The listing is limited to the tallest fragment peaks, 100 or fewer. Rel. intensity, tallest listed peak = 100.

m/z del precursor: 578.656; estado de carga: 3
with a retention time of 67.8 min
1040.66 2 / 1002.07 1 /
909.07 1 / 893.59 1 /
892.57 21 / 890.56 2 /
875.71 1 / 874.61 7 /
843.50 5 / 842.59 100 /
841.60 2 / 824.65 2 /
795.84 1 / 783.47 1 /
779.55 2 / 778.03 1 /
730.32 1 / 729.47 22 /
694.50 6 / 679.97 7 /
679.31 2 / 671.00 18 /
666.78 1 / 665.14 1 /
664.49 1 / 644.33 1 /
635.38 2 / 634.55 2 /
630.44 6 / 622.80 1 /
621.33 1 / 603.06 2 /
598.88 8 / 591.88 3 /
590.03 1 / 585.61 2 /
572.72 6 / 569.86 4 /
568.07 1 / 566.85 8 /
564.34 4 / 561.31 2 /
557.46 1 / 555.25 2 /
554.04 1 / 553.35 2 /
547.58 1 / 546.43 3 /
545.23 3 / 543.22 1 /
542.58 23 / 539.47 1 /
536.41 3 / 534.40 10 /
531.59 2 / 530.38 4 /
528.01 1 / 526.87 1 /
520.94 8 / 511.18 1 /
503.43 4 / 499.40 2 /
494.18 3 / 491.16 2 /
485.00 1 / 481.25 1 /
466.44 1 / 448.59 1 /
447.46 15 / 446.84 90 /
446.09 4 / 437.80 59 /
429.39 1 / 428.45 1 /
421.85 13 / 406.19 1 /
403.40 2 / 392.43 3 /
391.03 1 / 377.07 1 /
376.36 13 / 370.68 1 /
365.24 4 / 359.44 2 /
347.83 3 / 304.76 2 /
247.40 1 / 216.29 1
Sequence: (tmt)-DGVEVLPTC(cam)SAK(tmt)
Posterior probability: 99%
Intensity explained: 71%
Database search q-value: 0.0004
Neutral mass: 1732.946 Da
Residues whose order the peaks leave open: D1-E4, P7-T8
Explained peaks:
y4^2 347.83
y1 376.36
b6^2 421.85
y6-18^2 437.80
y6^2 446.84
y2 447.46
y2+i 448.59
y7^2 503.43
b8^2 520.94
y3 534.40
b9-18^2 591.88
b4 630.44
b11-18^2 671.00
b11^2 679.97
y4 694.50
b5 729.47
b5+i 730.32
b6 842.59
b6+i 843.50
y6 892.57
y6+i 893.59

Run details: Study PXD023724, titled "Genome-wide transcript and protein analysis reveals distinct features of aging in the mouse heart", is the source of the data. Sample origin: Mus musculus. The sample: strain: Diversity Outbred; material: heart; mixed in run: 10 mice of ages 6, 12 and 18 months, both sexes. Digestion of the proteins employed trypsin. For these measurements the instrument was Orbitrap Fusion and fragmentation was done by CID. Fragment m/z values are accurate only to about 0.5.